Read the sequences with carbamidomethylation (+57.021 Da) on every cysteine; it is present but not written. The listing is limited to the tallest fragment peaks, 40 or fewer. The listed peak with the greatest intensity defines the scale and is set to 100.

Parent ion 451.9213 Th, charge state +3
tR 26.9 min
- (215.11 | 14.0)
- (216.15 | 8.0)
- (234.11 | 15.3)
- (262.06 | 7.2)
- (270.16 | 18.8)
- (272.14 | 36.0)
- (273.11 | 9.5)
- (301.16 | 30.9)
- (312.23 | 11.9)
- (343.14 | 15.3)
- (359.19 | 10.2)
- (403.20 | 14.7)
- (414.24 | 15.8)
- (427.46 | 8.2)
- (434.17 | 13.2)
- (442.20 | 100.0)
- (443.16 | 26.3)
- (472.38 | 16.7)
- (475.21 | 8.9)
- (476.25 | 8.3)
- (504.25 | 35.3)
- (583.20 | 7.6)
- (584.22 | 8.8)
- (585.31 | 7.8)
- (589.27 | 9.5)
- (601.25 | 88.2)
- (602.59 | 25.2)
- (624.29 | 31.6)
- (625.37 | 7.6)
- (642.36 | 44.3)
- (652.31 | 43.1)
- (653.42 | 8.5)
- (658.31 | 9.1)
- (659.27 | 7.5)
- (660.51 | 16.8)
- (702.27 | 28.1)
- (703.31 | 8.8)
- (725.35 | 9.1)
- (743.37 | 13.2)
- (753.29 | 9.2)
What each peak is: y5 at 601.25, y5++ at 301.16, y11++ at 642.36, b4 at 442.20, b7 at 753.29, y5-H2O at 583.20, a4 at 414.24, y2-H2O or b5++ at 270.16, b4 M+1 at 443.16
Peptide call: AQQNPTLLAELR (prob. 80%)

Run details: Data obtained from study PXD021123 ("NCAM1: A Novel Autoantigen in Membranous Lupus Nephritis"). The sample was sourced from Homo sapiens. The protein sample was treated with trypsin for digestion. Acquisition was done on Orbitrap Fusion Lumos. Fragment masses are of low resolution, good to about 0.5 m/z.